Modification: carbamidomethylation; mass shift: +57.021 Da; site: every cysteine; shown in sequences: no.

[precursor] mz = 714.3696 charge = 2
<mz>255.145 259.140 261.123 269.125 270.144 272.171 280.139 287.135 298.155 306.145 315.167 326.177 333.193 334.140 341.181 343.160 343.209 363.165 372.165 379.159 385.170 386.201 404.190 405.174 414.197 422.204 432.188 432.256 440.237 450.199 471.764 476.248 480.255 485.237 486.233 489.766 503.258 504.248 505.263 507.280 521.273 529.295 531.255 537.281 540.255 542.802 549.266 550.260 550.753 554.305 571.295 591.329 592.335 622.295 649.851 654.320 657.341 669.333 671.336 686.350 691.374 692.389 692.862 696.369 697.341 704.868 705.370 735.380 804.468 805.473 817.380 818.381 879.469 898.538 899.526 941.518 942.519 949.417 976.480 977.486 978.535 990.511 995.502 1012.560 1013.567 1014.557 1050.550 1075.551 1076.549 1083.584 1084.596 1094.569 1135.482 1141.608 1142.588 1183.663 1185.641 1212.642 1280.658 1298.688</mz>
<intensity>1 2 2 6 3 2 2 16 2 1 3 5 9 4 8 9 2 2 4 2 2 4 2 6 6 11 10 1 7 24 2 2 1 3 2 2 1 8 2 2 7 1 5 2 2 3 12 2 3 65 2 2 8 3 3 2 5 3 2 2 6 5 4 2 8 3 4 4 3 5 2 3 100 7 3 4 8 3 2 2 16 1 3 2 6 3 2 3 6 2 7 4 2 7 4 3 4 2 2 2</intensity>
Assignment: SGAAYVPLDPGQPR
Probability correct: 99%
Modified residues: none; Chemical formula: C63H98N18O20; Calculated mass: 1426.7205 Da; Share of listed intensity explained: 53%; Bond coverage: 7 of 13; Organism: Myxococcus xanthus; Observed mass: 1426.725 Da; Stretches of unproven order: S1-A3, P7-L8, P10-Q12, P13-R14
Matched peaks:
y8 879.469
y5 554.305
b5 450.199
b4 287.135
y9 978.535
b6 549.266
a5 422.204
b5-H2O 432.188
y10 1141.608
y8 2+ 440.237
a6 521.273
b4-H2O 269.125
b6-H2O 531.255
precursor-H2O 2+ 705.370
y6 669.333
y2 272.171
a4 259.140
y9 2+ 489.766
y11 1212.642
y5-NH3 537.281
internal GAAY 363.165
internal AAY 306.145
y2-NH3 255.145

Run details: The origin of the sample is Myxococcus xanthus DK 1622. The sample: strain: DK1622 background; material: cells. The sample was digested using trypsin. The peptide ions were fragmented by HCD; the mass spectrometer was Orbitrap Exploris 480.